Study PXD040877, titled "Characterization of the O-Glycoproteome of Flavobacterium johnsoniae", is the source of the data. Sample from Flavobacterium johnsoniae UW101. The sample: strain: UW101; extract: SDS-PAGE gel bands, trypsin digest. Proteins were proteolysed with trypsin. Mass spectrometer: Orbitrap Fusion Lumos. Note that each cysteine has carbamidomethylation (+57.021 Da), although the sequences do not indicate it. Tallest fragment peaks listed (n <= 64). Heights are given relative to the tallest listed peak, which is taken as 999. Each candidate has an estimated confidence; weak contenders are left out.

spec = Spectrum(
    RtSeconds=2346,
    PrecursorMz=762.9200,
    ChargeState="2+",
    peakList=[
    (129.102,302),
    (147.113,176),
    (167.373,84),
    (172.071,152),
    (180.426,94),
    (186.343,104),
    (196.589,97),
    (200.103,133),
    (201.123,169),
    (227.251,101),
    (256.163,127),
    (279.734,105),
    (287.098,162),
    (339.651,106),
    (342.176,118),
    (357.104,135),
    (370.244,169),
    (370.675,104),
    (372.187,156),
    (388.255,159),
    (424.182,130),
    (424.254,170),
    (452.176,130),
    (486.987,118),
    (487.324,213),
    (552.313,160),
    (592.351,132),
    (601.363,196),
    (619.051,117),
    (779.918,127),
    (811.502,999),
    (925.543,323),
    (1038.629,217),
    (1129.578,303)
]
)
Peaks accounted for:
m/z 129.10: y1-H2O
m/z 147.11: y1
m/z 172.07: NG internal
m/z 201.12: b2
m/z 287.10: NGD internal
m/z 342.18: NVQ internal
m/z 370.24: y3-H2O
m/z 372.19: b4
m/z 388.26: y3
m/z 424.25: PINV internal
m/z 487.32: y4
m/z 552.31: PINVQ internal
m/z 601.36: y5
m/z 811.50: y7
m/z 925.54: y8
m/z 1038.63: y9
Candidate: LSNGDLNPINVQIK
Match confidence: 0.99
Calculated monoisotopic mass: 1523.8308 Da; Error: -3.5 ppm; Explained intensity: 63%; Organism: Flavobacterium johnsoniae; Measured neutral mass: 1523.825 Da; Order not shown by the fragments: L1-S2, N3-G4, P8-I9, Q12-I13